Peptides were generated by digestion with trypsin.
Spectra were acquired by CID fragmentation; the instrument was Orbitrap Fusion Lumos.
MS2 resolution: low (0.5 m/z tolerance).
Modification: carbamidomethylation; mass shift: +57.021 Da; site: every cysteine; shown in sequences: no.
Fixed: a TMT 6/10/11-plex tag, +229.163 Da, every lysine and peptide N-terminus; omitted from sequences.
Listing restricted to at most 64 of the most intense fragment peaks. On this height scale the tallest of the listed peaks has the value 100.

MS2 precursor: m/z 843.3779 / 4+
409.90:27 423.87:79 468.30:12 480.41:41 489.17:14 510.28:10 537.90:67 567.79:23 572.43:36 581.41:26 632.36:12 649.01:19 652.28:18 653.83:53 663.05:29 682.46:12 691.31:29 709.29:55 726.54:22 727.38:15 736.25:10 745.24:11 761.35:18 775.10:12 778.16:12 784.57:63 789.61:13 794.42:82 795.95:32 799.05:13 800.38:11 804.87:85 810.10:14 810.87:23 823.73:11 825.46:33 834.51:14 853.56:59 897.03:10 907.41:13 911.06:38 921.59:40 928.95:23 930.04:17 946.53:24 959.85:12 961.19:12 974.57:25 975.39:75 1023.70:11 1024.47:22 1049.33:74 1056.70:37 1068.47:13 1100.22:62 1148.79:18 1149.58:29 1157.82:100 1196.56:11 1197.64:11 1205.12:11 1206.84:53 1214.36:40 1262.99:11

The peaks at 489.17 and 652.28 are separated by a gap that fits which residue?
The gap amounts to 163.11; the matching residue is tyrosine (Y) at residue mass 163.06.

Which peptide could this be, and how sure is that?
GMAYGHIDSYGADDS[+79.9663]EEEGAGPVERPPVR
ID confidence: 0.98

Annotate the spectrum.
468.30 = y4, 567.79 = y11++, 632.36 = y12++, 761.35 = y14++, 959.85 = y17++, 1206.84 = y22++, 804.87 = y22+++, 1262.99 = y23++, 489.17 = b3, 652.28 = b4, 709.29 = b5, 423.87 = b6++, 480.41 = b7++, 537.90 = b8++, 581.41 = b9++, 663.05 = b10++, 784.57 = b13++, 834.51 = y7-H2O, 795.95 = y15-H3PO4++, 853.56 = y16-H3PO4++, 911.06 = y17-H3PO4++, 946.53 = y18-H3PO4++, 1100.22 = y21-H3PO4++, 691.31 = b5-H2O or b11++